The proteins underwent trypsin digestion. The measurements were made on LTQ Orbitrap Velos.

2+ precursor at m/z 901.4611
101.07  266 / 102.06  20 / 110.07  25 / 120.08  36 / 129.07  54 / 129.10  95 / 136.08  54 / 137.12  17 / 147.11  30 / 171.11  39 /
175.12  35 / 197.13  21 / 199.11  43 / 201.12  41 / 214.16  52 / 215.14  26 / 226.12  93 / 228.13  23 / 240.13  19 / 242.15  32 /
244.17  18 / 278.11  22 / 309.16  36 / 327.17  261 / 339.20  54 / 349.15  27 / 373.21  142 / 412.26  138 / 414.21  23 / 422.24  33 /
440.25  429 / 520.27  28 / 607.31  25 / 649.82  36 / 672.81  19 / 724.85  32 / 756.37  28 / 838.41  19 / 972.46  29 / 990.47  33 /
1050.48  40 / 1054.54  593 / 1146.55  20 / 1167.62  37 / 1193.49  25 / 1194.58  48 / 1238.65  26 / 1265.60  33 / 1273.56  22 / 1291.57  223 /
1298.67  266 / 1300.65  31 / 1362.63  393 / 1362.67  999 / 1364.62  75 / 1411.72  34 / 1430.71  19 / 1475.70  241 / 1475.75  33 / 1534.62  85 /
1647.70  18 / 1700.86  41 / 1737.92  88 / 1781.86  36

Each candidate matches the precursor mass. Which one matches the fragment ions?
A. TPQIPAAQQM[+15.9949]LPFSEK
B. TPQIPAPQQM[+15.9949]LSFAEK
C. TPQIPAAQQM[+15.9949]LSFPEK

Answer: C (TPQIPAAQQM[+15.9949]LSFPEK).

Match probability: 99%
Marked peaks: y1 (147.11); y3 (373.21); y4 (520.27); y5 (607.31); y10 (1194.58); y11 (1265.60); y12 (1362.67); y13 (1475.75); y15 (1700.86); b2 (199.11); b3 (327.17); b4 (440.25); y1-H2O (129.10); y12-CH4SO (1298.67); b3-H2O (309.16); b4-H2O (422.24); b13-H2O (1411.72); a2 (171.11); a4 (412.26); internal-PAA (240.13); internal-PQI (339.20); imm. Q (101.07); imm. E (102.06); imm. F (120.08)